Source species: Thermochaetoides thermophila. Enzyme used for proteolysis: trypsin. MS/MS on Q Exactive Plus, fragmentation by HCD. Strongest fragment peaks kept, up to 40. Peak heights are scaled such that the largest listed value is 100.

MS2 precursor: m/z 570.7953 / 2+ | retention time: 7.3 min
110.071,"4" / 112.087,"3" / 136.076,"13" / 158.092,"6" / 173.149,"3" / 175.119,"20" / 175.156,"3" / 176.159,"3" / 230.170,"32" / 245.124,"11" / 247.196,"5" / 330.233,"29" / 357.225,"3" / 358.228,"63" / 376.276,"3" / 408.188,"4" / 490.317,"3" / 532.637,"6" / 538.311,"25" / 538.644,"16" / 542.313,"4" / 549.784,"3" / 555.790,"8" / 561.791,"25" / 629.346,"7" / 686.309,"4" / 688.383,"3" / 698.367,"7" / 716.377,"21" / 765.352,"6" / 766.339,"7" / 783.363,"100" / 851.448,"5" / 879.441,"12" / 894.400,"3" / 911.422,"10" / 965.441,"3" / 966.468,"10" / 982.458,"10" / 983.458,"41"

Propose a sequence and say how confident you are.
[TMT6plex]-QPSSSYSR (near certain)

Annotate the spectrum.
{"Imm-R-NH3": 112.09, "Imm-Y": 136.08, "y1-NH3": 158.09, "y1": 175.12, "intact tag": 230.17, "y2-NH3": 245.12, "a1": 330.23, "b1": 358.23, "y3-NH3": 408.19, "b3": 542.31, "parent-H2O++": 561.79, "b4": 629.35, "y6": 686.31, "a5": 688.38, "b5-H2O": 698.37, "b5": 716.38, "y7-H2O": 765.35, "y7-NH3": 766.34, "y7": 783.36, "a6": 851.45, "b6": 879.44, "b7": 966.47}

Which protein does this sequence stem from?
Neutral ceramidase (CTHT_0041230, G0SA72, Chaetomium thermophilum), residues 637 to 644.

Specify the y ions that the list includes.
y1, y6 and y7.